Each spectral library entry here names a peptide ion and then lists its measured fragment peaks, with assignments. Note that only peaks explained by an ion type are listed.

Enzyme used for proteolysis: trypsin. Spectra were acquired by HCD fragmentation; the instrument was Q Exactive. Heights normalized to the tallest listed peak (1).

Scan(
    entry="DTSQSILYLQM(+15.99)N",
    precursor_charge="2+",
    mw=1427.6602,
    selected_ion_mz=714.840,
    productMz=[101.07, 133.06, 136.08, 173.13, 189.09, 199.07, 201.12, 216.10, 217.08, 242.15, 249.16, 277.15, 280.10, 285.12, 286.10, 303.13, 389.18, 390.14, 391.13, 405.21, 408.15, 501.19, 519.20, 521.24, 614.28, 684.30],
    i=[0.26, 0.40, 0.48, 0.12, 0.25, 0.14, 0.11, 0.40, 0.30, 0.18, 0.34, 0.24, 1.00, 0.13, 0.17, 0.12, 0.10, 0.31, 0.26, 0.10, 0.27, 0.22, 0.12, 0.17, 0.12, 0.09],
    ion=["Q immonium", "y_1", "Y immonium", "int SI-CO", "a_2", "b_2-H2O", "int SI", "y_2-CH4SO", "b_2", "int LQ", "int LY-CO", "int LY", "y_2", "int SQS-H2O", "b_3-H2O", "int SQS", "int LQM(+15.99)", "y_3-H2O", "y_3-NH3", "int YLQ", "y_3", "b_5-H2O", "b_5", "y_4", "b_6-H2O", "y_5"]
)
Posterior probability: 0.99